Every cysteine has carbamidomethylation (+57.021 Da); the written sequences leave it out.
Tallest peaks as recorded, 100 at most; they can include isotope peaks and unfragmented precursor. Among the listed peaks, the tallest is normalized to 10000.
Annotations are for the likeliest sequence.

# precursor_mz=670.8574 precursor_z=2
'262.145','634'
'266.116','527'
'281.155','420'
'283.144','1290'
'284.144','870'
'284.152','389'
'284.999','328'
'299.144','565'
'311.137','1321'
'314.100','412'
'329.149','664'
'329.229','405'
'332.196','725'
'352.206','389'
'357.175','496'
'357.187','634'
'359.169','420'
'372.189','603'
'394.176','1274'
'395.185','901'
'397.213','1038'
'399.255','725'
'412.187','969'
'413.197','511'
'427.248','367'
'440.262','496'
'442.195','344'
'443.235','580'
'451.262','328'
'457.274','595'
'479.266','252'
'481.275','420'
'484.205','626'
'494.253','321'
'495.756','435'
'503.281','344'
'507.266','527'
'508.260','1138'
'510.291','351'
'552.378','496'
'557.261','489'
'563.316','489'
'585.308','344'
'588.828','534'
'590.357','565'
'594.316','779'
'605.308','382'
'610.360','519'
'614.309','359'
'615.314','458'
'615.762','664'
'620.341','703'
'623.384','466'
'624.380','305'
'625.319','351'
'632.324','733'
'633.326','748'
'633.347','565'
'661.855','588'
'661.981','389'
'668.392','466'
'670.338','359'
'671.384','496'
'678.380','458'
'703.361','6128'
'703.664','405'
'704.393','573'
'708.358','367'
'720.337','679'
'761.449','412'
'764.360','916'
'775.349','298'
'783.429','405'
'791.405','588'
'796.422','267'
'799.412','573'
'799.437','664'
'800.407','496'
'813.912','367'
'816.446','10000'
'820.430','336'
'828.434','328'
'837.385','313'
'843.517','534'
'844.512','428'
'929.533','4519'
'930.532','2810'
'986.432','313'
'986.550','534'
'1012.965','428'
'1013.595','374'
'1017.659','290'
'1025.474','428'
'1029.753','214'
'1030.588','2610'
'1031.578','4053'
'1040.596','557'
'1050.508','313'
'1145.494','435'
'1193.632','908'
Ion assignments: y2+ = 262.145; y4+ = 503.281; y5+ = 632.324; y6+ = 703.361; y7+ = 816.446; y8+ = 929.533; y9+ = 1030.588; y10+ = 1193.632; b2+ = 311.137; b3+ = 412.187; y3-H2O+ = 372.189; y5-H2O+ = 614.309; y7-NH3+ = 799.412; b3-H2O+ = 394.176; b4-H2O+ = 507.266; b5-H2O+ = 620.341; b7-H2O+ = 820.430; a2+ = 283.144; parent-H2O++ = 661.855; LQD internal = 357.175; y8+ isotope = 930.532
Peptide matches:
1. FYTIIAELQDK (firm)
Molecular formula: C63H97N13O19
Theoretical neutral mass: 1339.7024 Da
Mass error: -1.6 ppm
Explained intensity: 47%
Cleavages seen: 8 of 10
Protein: Keratin 15 (LOC115178696, A0A673ZHW7)
Precursor neutral mass: 1339.700 Da

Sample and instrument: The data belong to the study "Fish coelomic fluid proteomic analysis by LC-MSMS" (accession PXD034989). The peptides come from proteins digested with trypsin. Instrument used: timsTOF Pro.